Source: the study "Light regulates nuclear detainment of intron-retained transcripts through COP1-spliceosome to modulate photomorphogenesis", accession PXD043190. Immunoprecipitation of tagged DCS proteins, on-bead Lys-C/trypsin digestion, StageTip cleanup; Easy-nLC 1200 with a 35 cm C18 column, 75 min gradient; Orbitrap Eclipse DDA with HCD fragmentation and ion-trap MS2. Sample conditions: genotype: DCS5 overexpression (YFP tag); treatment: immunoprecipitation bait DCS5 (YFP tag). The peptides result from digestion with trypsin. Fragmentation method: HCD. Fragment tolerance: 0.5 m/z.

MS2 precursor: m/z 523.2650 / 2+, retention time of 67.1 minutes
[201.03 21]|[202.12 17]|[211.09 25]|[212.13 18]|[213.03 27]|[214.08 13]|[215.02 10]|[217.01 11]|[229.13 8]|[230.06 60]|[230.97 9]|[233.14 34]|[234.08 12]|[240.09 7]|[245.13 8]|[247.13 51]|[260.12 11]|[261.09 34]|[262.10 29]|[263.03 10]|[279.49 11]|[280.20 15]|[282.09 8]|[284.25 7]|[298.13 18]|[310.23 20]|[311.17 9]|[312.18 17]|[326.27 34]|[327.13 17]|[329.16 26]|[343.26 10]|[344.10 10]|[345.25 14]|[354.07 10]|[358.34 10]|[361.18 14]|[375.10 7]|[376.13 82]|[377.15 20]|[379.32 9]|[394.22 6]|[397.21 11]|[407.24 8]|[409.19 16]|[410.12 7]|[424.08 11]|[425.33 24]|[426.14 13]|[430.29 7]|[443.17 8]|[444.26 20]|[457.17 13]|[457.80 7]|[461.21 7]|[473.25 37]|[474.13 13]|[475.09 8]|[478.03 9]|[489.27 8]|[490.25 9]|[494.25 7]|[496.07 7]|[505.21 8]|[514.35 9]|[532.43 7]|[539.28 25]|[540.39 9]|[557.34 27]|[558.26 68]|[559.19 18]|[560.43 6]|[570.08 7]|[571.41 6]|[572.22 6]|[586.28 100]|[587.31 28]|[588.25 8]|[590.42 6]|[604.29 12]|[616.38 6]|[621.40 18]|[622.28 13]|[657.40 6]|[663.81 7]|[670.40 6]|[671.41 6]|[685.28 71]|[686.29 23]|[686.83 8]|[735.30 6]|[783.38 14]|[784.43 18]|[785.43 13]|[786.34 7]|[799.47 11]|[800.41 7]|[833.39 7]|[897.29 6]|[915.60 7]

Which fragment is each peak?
{"247.13": "y2 +DL", "361.18": "y3 +N", "670.40": "y6 +PLV", "785.43": "y7 +D", "261.09": "b2 +M(+15.99)I", "376.13": "b3 +D", "473.25": "b4 +P", "586.28": "b5 +L", "685.28": "b6 +V", "799.47": "b7 +N", "229.13": "y2-H2O", "344.10": "y3-NH3", "443.17": "y4-NH3", "233.14": "a2", "514.35": "precursor-H2O^2", "377.15": "b3+i", "474.13": "b4+i", "587.31": "b5+i", "686.29": "b6+i", "786.34": "y7+i", "800.41": "b7+i"}

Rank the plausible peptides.
M(+15.99)IDPLVNDL
Posterior probability: 99%

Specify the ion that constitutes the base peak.
m/z: 586.28 | Ion: b5 | Description: the first 5 residues (MIDPL), charge 1+

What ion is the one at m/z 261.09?
m/z 261.09 is due to b2, that is, the first 2 residues (MI), charge 1+.